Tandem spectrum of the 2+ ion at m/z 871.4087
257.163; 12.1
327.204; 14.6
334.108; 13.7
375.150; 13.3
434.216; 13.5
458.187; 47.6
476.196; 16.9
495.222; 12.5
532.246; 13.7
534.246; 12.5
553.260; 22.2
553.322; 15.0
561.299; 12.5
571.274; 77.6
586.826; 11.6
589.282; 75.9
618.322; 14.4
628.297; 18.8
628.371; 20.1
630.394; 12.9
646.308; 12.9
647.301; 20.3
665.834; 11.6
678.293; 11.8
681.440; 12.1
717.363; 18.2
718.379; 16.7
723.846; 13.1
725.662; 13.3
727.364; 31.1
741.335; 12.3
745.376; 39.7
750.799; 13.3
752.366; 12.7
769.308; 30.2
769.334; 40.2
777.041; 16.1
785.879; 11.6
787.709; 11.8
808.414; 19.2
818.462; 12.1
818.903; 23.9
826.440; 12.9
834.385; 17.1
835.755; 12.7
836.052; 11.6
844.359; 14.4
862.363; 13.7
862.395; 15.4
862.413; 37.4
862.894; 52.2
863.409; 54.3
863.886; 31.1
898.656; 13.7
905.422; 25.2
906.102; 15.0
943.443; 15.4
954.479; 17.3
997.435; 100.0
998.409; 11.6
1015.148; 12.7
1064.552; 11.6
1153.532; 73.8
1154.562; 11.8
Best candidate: GTDTTIGVVEGM(+15.99)QFDR - probable, 90%
Modified residues: oxidation on M12
Chemical formula: C72H116N20O28S
Bond coverage: 6 of 15
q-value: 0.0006
Measured neutral mass: 1740.803 Da
Order taken from the database: G1-T4, V9-E10, G11-R16
Peak labels: 334.108 (internal EGM(+15.99)) | 375.150 (b4) | 458.187 (b5-H2O) | 476.196 (b5) | 571.274 (b6-H2O) | 589.282 (b6) | 628.297 (b7-H2O) | 646.308 (b7) | 727.364 (b8-H2O) | 745.376 (b8) | 769.334 (y6) | 826.440 (b9-H2O) | 834.385 (y15-NH3++) | 862.395 (p-H2O++) | 862.894 (p-NH3++) | 997.435 (y8) | 1153.532 (y10)

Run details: The peptides result from digestion with trypsin. Recorded on timsTOF Pro.